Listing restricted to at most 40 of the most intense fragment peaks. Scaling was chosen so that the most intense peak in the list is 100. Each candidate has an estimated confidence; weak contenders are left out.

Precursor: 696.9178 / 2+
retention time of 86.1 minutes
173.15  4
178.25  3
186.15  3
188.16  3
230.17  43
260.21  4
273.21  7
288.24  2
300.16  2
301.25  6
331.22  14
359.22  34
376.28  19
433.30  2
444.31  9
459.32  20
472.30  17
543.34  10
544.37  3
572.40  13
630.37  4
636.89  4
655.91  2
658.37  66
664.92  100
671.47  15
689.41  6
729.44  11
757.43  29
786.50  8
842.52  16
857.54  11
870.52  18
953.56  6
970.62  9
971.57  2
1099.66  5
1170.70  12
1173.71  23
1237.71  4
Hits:
1. (+229.16)-EIADVIM(+15.99)K(+229.16), probability 99%
Mods: a TMT 6/10/11-plex tag on the N-terminus, oxidation on M7 and a TMT 6/10/11-plex tag on K8
Formula: C56[13C]8H111N11[15N]2O18S
Calculated monoisotopic mass: 1391.8100 Da
Mass error: +7.9 ppm
Share of listed intensity explained: 83%
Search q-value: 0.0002
Protein's organism: Desulfitobacterium hafniense
Precursor neutral mass: 1391.821 Da
Fragment annotation:
173.15  4 = unassigned
178.25  3 = unassigned
186.15  3 = unassigned
188.16  3 = unassigned
230.17  43 = intact tag
260.21  4 = unassigned
273.21  7 = unassigned
288.24  2 = unassigned
300.16  2 = internal-IAD
301.25  6 = unassigned
331.22  14 = a1
359.22  34 = b1
376.28  19 = y1
433.30  2 = unassigned
444.31  9 = a2
459.32  20 = y2-CH4SO
472.30  17 = b2
543.34  10 = b3
544.37  3 = unassigned
572.40  13 = y3-CH4SO
630.37  4 = a4
636.89  4 = unassigned
655.91  2 = unassigned
658.37  66 = b4
664.92  100 = parent-CH4SO²⁺
671.47  15 = y4-CH4SO
689.41  6 = unassigned
729.44  11 = a5
757.43  29 = b5
786.50  8 = y5-CH4SO
842.52  16 = a6
857.54  11 = y6-CH4SO
870.52  18 = b6
953.56  6 = b7-CH4SO
970.62  9 = y7-CH4SO
971.57  2 = unassigned
1099.66  5 = unassigned
1170.70  12 = unassigned
1173.71  23 = unassigned
1237.71  4 = unassigned

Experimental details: The sample was obtained from Desulfitobacterium hafniense DCB-2. Proteins were subjected to digestion with trypsin. Fragmentation by HCD; spectra measured on Orbitrap Fusion Lumos.